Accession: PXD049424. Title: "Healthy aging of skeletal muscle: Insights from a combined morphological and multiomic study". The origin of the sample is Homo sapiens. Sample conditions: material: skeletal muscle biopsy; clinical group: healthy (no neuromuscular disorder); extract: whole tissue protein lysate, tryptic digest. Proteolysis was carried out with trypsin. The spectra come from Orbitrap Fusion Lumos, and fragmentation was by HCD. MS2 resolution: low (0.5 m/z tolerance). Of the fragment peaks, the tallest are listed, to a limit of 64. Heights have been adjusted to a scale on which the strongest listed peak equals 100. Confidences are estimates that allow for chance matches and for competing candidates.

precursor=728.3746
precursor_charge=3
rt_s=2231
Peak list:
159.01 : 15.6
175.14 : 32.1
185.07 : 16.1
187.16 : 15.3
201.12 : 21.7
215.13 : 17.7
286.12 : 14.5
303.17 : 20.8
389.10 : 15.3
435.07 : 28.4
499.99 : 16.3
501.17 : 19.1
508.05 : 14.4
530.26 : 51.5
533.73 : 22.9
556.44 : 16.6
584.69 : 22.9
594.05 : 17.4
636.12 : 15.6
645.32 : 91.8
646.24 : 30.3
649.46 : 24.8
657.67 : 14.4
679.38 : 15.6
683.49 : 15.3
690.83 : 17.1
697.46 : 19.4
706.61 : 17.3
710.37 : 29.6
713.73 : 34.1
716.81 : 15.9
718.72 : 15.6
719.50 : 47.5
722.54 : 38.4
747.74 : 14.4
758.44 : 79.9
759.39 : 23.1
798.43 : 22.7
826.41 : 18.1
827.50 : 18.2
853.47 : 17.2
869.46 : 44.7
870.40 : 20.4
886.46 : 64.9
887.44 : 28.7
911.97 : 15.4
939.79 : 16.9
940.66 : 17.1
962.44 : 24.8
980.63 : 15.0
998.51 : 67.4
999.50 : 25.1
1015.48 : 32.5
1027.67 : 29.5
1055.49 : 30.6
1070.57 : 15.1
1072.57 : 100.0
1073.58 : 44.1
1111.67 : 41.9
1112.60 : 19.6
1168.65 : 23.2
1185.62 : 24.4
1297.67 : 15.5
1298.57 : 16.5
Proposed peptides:
1) KKHADSMAELGEQIDNLQR - 90%
Mods: none
Formula: C90H151N29O32S
Theoretical neutral mass: 2182.0801 Da
Matched intensity: 59%
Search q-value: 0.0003
Taxon: Homo sapiens
Matched peaks: 175.14 -> y1 | 303.17 -> y2 | 499.99 -> b9^2 | 530.26 -> y4 | 556.44 -> b10^2 | 645.32 -> y5 | 646.24 -> y5 isotope | 713.73 -> b13^2 | 722.54 -> precursor-H2O^3 | 758.44 -> y6 | 759.39 -> y6 isotope | 798.43 -> b7 | 827.50 -> b15^2 | 869.46 -> b8 | 870.40 -> b8 isotope | 886.46 -> y7 | 887.44 -> y7 isotope | 998.51 -> b9 | 999.50 -> b9 isotope | 1015.48 -> y8 | 1072.57 -> y9 | 1073.58 -> y9 isotope | 1111.67 -> b10 | 1112.60 -> b10 isotope | 1168.65 -> b11 | 1185.62 -> y10 | 1297.67 -> b12